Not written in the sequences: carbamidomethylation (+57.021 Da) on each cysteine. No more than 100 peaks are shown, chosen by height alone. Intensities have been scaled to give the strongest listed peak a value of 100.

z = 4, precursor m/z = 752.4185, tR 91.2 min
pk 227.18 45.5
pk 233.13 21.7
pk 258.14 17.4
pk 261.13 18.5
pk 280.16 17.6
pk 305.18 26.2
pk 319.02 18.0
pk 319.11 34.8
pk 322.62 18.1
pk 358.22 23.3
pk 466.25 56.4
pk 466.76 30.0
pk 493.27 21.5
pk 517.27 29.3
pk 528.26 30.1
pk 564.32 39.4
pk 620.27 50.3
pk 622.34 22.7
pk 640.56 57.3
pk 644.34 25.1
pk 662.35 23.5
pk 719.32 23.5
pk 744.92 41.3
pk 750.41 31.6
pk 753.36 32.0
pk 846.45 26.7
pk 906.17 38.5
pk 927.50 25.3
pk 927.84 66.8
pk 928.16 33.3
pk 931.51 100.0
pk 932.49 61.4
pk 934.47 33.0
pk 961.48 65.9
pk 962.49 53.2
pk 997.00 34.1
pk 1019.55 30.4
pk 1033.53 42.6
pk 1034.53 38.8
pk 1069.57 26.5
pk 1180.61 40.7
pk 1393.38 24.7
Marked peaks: y4 (493.27); y5 (564.32); y9 (932.49); y10 (1033.53); y10 2+ (517.27); y11 (1180.61); y17 2+ (934.47); y19 2+ (1019.55); y26 3+ (927.50); b2 (227.18); y2-NH3 (258.14); b5-NH3 (528.26); internal GNM(+15.99) (319.11); y26 3+ 13C (927.84); y10 13C (1034.53)
Likeliest peptide: LLGNM(+15.99)IVIVLGHHLGKDFTPAAQ(+0.98)AAFQK, 65%

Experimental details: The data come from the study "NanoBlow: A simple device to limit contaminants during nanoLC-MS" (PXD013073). Sample: Mus musculus. Sample conditions: material: brain tryptic digest; dose: 100 ng peptide injected. Digestion of the proteins employed trypsin. Measured on Q Exactive (HCD).